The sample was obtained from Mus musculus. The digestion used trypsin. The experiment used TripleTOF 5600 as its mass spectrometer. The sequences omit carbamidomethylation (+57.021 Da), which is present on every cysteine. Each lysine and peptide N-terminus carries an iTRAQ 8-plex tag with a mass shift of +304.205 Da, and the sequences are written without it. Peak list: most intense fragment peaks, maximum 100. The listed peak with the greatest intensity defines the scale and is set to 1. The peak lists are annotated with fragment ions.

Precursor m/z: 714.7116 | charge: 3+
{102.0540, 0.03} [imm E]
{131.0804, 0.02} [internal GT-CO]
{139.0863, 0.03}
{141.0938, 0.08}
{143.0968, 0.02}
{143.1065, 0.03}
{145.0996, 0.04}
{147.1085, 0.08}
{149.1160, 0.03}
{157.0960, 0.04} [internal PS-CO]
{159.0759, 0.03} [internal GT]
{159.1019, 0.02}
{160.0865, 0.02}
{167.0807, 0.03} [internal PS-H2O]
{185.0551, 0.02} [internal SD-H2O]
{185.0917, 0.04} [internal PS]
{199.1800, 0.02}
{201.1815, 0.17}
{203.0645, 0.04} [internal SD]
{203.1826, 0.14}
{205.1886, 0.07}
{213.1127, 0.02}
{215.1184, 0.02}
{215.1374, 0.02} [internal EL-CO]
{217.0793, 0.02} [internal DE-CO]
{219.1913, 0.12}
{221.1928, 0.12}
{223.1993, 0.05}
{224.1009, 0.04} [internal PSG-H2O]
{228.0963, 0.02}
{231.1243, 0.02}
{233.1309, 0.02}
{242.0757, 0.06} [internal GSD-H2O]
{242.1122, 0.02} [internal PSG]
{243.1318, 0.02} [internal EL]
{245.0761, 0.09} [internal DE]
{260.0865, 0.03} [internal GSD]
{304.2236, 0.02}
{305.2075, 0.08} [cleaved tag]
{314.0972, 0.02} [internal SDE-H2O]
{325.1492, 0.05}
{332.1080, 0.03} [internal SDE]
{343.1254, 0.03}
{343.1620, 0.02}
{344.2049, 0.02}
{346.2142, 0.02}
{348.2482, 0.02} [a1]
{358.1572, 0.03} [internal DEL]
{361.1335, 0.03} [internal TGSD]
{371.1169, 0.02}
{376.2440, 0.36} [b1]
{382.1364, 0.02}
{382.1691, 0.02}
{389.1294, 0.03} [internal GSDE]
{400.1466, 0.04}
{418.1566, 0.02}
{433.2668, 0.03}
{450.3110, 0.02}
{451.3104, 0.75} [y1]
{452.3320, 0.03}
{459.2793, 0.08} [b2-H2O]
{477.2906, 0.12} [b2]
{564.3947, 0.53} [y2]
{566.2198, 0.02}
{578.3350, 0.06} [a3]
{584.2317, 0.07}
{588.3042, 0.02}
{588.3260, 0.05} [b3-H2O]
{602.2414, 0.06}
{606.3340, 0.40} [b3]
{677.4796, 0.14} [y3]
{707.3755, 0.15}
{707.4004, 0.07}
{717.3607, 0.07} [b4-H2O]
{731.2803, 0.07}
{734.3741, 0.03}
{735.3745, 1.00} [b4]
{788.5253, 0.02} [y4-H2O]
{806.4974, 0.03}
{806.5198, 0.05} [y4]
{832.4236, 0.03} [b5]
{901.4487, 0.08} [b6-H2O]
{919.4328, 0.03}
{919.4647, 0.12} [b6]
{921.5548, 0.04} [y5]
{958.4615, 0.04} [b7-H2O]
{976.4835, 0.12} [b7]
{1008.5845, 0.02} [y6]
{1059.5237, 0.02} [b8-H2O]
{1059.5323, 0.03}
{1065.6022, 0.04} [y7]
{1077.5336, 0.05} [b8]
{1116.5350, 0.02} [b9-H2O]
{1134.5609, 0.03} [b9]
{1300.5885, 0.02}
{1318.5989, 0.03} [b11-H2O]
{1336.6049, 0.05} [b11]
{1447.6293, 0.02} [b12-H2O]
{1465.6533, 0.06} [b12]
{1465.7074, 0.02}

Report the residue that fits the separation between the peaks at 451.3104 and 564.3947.
The gap comes to 113.0843. The residue that fits is leucine or isoleucine (L/I), residue mass 113.0841.

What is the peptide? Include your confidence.
ATEEPSGTGSDELIK (confident, 99%)

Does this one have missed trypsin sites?
There are none.

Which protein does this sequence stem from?
Caveolae-associated protein 1 (Cavin1, O54724), residues 33 to 47.

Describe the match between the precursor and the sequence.
Computed m/z 714.7177, giving -8.6 ppm error.